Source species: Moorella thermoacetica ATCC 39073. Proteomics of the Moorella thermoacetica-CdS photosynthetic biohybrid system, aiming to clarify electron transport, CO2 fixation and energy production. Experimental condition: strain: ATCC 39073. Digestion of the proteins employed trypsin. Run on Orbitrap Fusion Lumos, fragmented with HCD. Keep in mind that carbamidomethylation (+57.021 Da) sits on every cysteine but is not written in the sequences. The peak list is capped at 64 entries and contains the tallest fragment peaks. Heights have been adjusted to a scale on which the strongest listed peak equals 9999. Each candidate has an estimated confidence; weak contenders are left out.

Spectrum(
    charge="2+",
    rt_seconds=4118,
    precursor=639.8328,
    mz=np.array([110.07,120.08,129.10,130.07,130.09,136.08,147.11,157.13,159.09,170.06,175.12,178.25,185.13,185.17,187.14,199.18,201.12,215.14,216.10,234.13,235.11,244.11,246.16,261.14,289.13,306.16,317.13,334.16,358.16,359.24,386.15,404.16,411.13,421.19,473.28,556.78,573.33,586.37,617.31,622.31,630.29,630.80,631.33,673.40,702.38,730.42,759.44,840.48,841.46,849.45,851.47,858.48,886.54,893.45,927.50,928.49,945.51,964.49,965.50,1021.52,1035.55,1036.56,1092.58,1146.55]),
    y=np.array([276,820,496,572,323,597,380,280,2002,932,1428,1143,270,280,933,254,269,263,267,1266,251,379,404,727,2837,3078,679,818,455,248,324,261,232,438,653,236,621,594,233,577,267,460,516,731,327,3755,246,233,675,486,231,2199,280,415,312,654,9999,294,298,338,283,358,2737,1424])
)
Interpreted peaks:
175.12	y1
246.16	y2
359.24	y3
473.28	y4
586.37	y5
673.40	y6
730.42	y7
858.48	y8
945.51	y9
1092.58	y10
334.16	b2
421.19	b3
841.46	y8-NH3
927.50	y9-H2O
928.49	y9-NH3
306.16	a2
631.33	prec-NH3 2+
157.13	IA-CO internal
185.13	IA internal
201.12	SL internal
216.10	SQ internal
235.11	FS internal
120.08	immonium F
159.09	immonium W
Likeliest peptide: WFSQGSLNIAR
Reliability: very high
Elemental formula: C58H87N17O16 | Calculated monoisotopic mass: 1277.6517 Da | Share of listed intensity explained: 61%